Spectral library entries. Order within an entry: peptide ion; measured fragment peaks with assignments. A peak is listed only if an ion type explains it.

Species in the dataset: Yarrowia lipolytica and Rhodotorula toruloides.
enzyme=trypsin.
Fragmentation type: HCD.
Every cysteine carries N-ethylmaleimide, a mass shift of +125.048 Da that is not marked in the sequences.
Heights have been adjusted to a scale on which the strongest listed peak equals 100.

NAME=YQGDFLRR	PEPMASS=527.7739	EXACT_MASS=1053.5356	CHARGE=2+
112.086,5 [immonium R-NH3]
136.075,57 [immonium Y]
175.118,49 [y_1]
275.101,12 [b_2-NH3]
292.128,32 [b_2]
296.189,100 [y_4 2+]
382.213,17 [y_6 2+]
437.728,9 [y_7-NH3 2+]
446.242,25 [y_7 2+]
464.176,17 [b_4]
518.767,18 [precursor-H2O 2+]
519.261,39 [precursor-NH3 2+]
574.349,6 [y_4-NH3]
591.370,28 [y_4]
689.370,5 [y_5-NH3]
745.407,6 [y_6-H2O]
746.393,54 [y_6-NH3]
763.420,37 [y_6]
874.451,9 [y_7-NH3]
880.428,32 [b_7]
Certainty: 0.98

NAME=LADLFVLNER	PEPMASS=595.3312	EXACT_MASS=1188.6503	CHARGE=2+
120.080,3 [immonium F]
157.132,24 [a_2]
175.117,5 [y_1]
185.127,21 [b_2]
201.122,7 [internal DL-CO]
229.117,3 [internal DL]
233.164,2 [internal LF-CO]
247.142,1 [internal FV]
261.158,4 [internal LF]
300.154,67 [b_3]
304.160,3 [y_2]
360.227,2 [internal LFV]
376.185,6 [internal DLF]
385.242,15 [a_4]
389.214,1 [y_6 2+]
413.238,9 [b_4]
418.203,15 [y_3]
447.222,7 [internal ADLF]
475.251,2 [internal DLFV]
531.286,39 [y_4]
532.308,6 [a_5]
542.300,1 [b_5-H2O]
560.306,7 [b_5]
586.327,2 [precursor-H2O 2+]
630.355,65 [y_5]
659.375,5 [b_6]
760.398,1 [y_6-NH3]
777.423,100 [y_6]
890.506,27 [y_7]
987.528,2 [y_8-H2O]
988.509,1 [y_8-NH3]
1005.533,71 [y_8]
1058.557,1 [y_9-H2O]
1076.569,23 [y_9]
Certainty: 0.99

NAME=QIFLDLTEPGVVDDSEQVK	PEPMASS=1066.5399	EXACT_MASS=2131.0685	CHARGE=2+
120.080,5 [immonium F]
214.154,12 [a_2]
224.139,2 [b_2-H2O]
233.165,2 [internal IF-CO]
242.149,11 [b_2]
261.160,2 [internal IF]
371.205,3 [b_3-H2O]
372.191,6 [b_3-NH3]
376.186,11 [internal FLD]
389.217,10 [b_3]
484.289,2 [b_4-H2O]
485.276,4 [b_4-NH3]
489.269,3 [internal IFLD]
502.302,4 [b_4]
572.301,2 [y_5-H2O]
583.272,2 [internal PGVVDD]
590.314,8 [y_5]
599.320,8 [b_5-H2O]
600.302,10 [b_5-NH3]
617.329,8 [b_5]
705.341,6 [y_6]
712.397,2 [b_6-H2O]
713.387,2 [b_6-NH3]
730.413,6 [b_6]
813.451,4 [b_7-H2O]
814.431,2 [b_7-NH3]
820.367,7 [y_7]
831.458,3 [b_7]
919.435,9 [y_8]
942.492,11 [b_8-H2O]
960.502,6 [b_8]
1018.506,2 [y_9]
1057.534,20 [precursor-H2O 2+]
1075.522,5 [y_10]
1154.569,3 [y_11-H2O]
1172.577,100 [y_11]
1283.611,7 [y_12-H2O]
1301.622,19 [y_12]
1402.667,27 [y_13]
1515.751,10 [y_14]
1630.777,11 [y_15]
1743.859,6 [y_16]
1890.931,4 [y_17]
Certainty: 0.99

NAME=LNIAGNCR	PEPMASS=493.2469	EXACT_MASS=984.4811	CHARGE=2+
157.132,1 [internal IA-CO]
175.118,2 [y_1]
185.127,2 [internal IA]
200.138,12 [a_2]
211.106,14 [b_2-NH3]
228.133,74 [b_2]
299.170,2 [internal NIA]
313.222,1 [a_3]
324.191,2 [b_3-NH3]
341.217,11 [b_3]
379.683,3 [y_6 2+]
386.148,1 [y_2-NH3]
395.228,2 [b_4-NH3]
403.174,2 [y_2]
412.254,1 [b_4]
484.733,2 [precursor-NH3 2+]
517.217,3 [y_3]
557.211,2 [y_4-NH3]
574.238,66 [y_4]
628.249,2 [y_5-NH3]
645.275,100 [y_5]
741.333,1 [y_6-NH3]
758.359,68 [y_6]
855.375,4 [y_7-NH3]
872.401,23 [y_7]
Certainty: 0.99

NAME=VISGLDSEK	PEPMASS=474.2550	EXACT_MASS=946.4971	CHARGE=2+
129.101,1 [y_1-H2O]
147.111,2 [y_1]
185.164,54 [a_2]
213.158,14 [b_2]
258.143,2 [y_2-H2O]
276.155,1 [y_2]
363.186,6 [y_3]
373.170,2 [internal SGLD]
460.200,1 [y_4-H2O]
465.250,3 [precursor-H2O 2+]
478.214,3 [y_4]
591.293,2 [y_5]
648.318,7 [y_6]
717.339,3 [y_7-H2O]
735.351,100 [y_7]
830.423,2 [y_8-H2O]
848.433,10 [y_8]
Certainty: 0.99